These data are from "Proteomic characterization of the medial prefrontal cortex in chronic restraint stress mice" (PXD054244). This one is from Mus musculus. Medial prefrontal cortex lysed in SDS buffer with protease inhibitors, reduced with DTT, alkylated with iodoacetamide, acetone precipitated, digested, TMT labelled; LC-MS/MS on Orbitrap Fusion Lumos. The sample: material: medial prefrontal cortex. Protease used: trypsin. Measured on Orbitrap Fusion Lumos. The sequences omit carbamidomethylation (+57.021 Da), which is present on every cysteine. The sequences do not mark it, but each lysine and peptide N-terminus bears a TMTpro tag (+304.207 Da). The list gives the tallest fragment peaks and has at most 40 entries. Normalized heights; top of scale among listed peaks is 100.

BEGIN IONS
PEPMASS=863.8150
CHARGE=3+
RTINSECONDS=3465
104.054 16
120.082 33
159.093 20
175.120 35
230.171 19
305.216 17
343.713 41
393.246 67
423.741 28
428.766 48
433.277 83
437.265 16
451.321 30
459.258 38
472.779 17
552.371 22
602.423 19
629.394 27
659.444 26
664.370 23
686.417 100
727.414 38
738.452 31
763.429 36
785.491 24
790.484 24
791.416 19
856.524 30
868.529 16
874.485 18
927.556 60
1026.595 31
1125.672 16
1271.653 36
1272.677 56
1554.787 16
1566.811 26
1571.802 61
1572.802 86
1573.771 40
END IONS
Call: QPVGVAAIITPWNFPSAM[Oxidation]ITR [high, 90%]
Mods: oxidation on M18
Formula: C113[13C]7H190N28[15N]2O31S
Theoretical neutral mass: 2588.4110 Da
Share of listed intensity explained: 40%
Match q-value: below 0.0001
Taxon: Mus musculus
Matched peaks: immonium M (104.054); immonium F (120.082); immonium W (159.093); y1 (175.120); tag ion (305.216); b1 (433.277); b3 (629.394); b4 (686.417); y7-CH4SO (727.414); b5 (785.491); y7 (791.416); b6 (856.524); y8-CH4SO (874.485); b7 (927.556); y11-CH4SO (1271.653)
Likely co-fragmented peptide: ALIGMTAGATGAFVGTPAEVALIR/3 at m/z 864.49, with b3 (602.423); b4 (659.444); b5 (790.484); y8 (868.529); y10 (1026.595); y11 (1125.672)